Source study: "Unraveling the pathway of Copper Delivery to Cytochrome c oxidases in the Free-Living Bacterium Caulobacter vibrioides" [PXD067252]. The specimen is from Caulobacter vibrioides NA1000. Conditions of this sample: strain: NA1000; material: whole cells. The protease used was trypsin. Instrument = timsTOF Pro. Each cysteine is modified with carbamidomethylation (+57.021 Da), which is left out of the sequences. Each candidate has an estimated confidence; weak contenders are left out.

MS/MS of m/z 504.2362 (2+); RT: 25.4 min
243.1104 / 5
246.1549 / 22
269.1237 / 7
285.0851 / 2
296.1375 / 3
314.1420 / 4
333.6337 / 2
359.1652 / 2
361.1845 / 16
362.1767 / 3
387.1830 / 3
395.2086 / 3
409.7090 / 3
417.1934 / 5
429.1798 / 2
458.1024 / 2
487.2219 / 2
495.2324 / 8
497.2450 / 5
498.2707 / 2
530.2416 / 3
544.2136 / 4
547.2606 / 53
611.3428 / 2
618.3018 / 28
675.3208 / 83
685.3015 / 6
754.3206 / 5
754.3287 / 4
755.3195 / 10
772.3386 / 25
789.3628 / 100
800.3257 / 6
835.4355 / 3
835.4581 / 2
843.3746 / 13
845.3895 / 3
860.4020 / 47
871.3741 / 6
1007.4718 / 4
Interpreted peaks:
mz,ion
246.1549,y2 +AR
361.1845,y3 +D
547.2606,y4 +W
618.3018,y5 +A
675.3208,y6 +G
789.3628,y7 +N
860.4020,y8 +A
530.2416,y4-NH3
772.3386,y7-NH3
843.3746,y8-NH3
495.2324,precursor-H2O²⁺
1007.4718,precursor
243.1104,int. ANG
Call: FANGAWDAR
P(correct): 0.99
Mods: none
Chemical formula: C45H62N14O13
Cleavages seen: 7 of 8
From protein: Zinc metalloprotease (CCNA_03619, A0A0H3CCN8)
Position in protein: 83-91
Taxon: Caulobacter vibrioides
Neutral mass: 1006.458 Da